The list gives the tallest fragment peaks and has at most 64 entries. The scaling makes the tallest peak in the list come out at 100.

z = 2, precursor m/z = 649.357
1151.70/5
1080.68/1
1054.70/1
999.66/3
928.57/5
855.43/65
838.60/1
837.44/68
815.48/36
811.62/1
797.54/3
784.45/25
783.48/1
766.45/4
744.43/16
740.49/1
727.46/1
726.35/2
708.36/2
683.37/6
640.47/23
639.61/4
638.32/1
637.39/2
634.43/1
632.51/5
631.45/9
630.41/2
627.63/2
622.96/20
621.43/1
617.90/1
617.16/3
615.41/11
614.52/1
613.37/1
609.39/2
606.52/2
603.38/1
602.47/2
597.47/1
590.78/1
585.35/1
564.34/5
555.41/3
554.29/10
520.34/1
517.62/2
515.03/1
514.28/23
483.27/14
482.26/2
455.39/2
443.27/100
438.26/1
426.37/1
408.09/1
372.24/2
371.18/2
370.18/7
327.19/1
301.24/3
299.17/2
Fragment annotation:
443.27 → y4
514.28 → y5
615.41 → y6
744.43 → y7
815.48 → y8
928.57 → y9
999.66 → y10
564.34 → y11^2
299.17 → b3
370.18 → b4
483.27 → b5
554.29 → b6
683.37 → b7
784.45 → b8
855.43 → b9
1151.70 → b12
797.54 → y8-18
766.45 → b8-18
837.44 → b9-18
455.39 → a5
640.47 → precursor-18^2
371.18 → b4 M+1
555.41 → b6 M+1
838.60 → b9-18 M+1
Sequences that fit:
- AVQAIAETAPQAK - near certain, 99%
Calculated monoisotopic mass: 1296.7038 Da | Bond coverage: 9 of 12 | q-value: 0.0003 | Neutral mass: 1296.699 Da

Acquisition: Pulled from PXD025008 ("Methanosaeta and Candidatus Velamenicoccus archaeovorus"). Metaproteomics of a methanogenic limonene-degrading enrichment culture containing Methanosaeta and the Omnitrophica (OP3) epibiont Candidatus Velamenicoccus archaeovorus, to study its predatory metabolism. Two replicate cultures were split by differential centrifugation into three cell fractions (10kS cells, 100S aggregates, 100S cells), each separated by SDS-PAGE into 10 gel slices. Recorded for this sample: run type: fraction series; organism: Methanosaeta and Candidatus Velamenicoccus archaeovorus (enrichment culture); material: cells; medium: methanogenic medium with limonene as carbon source; fraction: gel slice 10. The peptides come from proteins digested with trypsin. Instrument used: LTQ Orbitrap Velos. Fragmentation used: CID. Expect fragment mass errors of up to 0.5 m/z.